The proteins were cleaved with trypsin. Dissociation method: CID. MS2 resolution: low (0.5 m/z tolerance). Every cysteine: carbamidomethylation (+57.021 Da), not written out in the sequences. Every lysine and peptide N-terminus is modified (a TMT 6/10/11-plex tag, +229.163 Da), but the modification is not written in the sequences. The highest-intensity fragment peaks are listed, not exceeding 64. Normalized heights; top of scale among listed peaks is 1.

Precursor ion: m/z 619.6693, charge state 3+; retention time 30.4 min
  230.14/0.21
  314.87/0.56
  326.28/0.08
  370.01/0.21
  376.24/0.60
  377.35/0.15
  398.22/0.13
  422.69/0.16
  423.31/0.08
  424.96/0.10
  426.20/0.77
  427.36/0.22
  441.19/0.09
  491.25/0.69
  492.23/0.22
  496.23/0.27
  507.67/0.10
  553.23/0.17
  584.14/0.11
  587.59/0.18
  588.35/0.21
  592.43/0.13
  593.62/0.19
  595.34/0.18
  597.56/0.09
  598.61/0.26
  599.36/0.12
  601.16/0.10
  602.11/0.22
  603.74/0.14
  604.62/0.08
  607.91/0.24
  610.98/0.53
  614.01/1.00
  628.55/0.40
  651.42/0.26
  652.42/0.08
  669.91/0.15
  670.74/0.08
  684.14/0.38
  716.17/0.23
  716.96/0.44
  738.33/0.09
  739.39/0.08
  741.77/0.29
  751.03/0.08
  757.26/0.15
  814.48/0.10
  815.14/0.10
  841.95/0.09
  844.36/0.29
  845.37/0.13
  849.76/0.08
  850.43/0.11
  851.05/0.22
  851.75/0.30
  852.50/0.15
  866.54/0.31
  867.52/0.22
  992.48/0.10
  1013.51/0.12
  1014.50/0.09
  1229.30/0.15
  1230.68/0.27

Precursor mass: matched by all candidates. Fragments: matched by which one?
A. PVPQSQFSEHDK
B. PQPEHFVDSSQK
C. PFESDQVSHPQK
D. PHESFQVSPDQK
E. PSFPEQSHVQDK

Choose A, PVPQSQFSEHDK.

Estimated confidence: firm, 99%
Peak assignments: {"614.01": "precursor-H2O+++", "426.20": "b2", "491.25": "y2", "376.24": "y1", "314.87": "y3++", "684.14": "b10++", "866.54": "b6", "844.36": "y5", "496.23": "y6++", "651.42": "b4", "427.36": "b2 isotope", "492.23": "y2 isotope", "867.52": "b6 isotope", "422.69": "y5++", "377.35": "y1 isotope", "603.74": "y8++", "398.22": "a2", "845.37": "y5 isotope", "1013.51": "b7", "1014.50": "b7 isotope", "738.33": "b5", "652.42": "b4 isotope"}